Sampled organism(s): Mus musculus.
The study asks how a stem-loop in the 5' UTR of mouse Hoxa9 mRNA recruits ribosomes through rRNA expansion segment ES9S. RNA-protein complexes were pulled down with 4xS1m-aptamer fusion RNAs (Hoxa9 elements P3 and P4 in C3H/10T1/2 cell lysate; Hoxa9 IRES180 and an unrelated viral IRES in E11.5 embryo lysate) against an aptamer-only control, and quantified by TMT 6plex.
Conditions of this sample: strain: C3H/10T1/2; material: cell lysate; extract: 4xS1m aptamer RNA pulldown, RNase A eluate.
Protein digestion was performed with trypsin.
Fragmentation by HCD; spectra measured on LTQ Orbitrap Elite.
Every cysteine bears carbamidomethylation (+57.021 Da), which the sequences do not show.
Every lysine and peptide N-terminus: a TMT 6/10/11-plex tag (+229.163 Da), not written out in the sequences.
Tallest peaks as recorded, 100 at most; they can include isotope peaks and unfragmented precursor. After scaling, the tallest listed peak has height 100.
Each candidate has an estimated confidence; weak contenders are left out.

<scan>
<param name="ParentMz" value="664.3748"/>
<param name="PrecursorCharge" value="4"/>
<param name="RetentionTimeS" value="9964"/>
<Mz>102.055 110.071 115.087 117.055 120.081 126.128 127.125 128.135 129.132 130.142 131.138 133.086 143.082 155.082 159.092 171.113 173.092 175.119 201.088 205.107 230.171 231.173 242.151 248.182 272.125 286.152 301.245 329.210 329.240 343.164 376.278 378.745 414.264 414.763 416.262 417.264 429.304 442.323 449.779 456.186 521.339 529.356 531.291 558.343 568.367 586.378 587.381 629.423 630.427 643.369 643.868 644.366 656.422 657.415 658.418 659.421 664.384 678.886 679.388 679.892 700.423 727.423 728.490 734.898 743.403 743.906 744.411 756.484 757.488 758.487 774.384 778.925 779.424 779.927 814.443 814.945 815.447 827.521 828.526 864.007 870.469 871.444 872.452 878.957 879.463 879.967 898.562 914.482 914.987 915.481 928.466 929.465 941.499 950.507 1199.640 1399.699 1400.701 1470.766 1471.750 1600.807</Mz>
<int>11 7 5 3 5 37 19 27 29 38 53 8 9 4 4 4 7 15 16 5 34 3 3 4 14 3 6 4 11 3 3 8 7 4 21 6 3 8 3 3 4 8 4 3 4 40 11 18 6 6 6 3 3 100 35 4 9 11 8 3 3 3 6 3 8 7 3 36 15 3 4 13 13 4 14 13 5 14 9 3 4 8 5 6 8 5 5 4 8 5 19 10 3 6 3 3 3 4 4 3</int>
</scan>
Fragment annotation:
175.119: y_1 +R
416.262: y_3 +LQ
531.291: y_4 +D
774.384: y_6 +GW
871.444: y_7 +P
928.466: y_8 +G
643.369: y_9(2+) +K
678.886: y_10(2+) +A
743.403: y_11(2+) +E
778.925: y_12(2+) +A
814.443: y_13(2+) +A
878.957: y_14(2+) +E
914.482: y_15(2+) +A
329.240: b_1 +V
442.323: b_2 +L
529.356: b_3 +S
586.378: b_4 +G
657.415: b_5 +A
756.484: b_6 +V
827.521: b_7 +A
898.562: b_8 +A
864.007: b_14(2+)
286.152: y_2-NH3
734.898: y_11-NH3(2+)
568.367: b_4-H2O
301.245: a_1
629.423: a_5
728.490: a_6
115.087: internal AA-CO
143.082: internal AA
155.082: internal GP
171.113: internal AV
173.092: internal AE-CO
201.088: internal AE
242.151: internal LQ
272.125: internal AAE
343.164: internal AAEA
429.304: internal AK
456.186: internal PGWD
558.343: internal EAK
102.055: E immonium
159.092: W immonium
230.171: tag ion
126.128: reporter
127.125: reporter
128.135: reporter
129.132: reporter
130.142: reporter
131.138: reporter
231.173: tag ion iso1
417.264: y_3 iso1
587.381: b_4 iso1
630.427: a_5 iso1
643.868: y_9(2+) iso1
644.366: y_9(2+) iso2
658.418: b_5 iso1
659.421: b_5 iso2
679.388: y_10(2+) iso1
679.892: y_10(2+) iso2
743.906: y_11(2+) iso1
744.411: y_11(2+) iso2
757.488: b_6 iso1
758.487: b_6 iso2
779.424: y_12(2+) iso1
779.927: y_12(2+) iso2
814.945: y_13(2+) iso1
815.447: y_13(2+) iso2
828.526: b_7 iso1
872.452: y_7 iso1
879.463: y_14(2+) iso1
879.967: y_14(2+) iso2
914.987: y_15(2+) iso1
915.481: y_15(2+) iso2
929.465: y_8 iso1
Hits:
* VLSGAVAAEAAEAKGPGWDLQR, almost certain, 99%
Matched intensity: 89% | Bonds covered: 19 of 21 | Taxon: Mus musculus | Precursor neutral mass: 2653.470 Da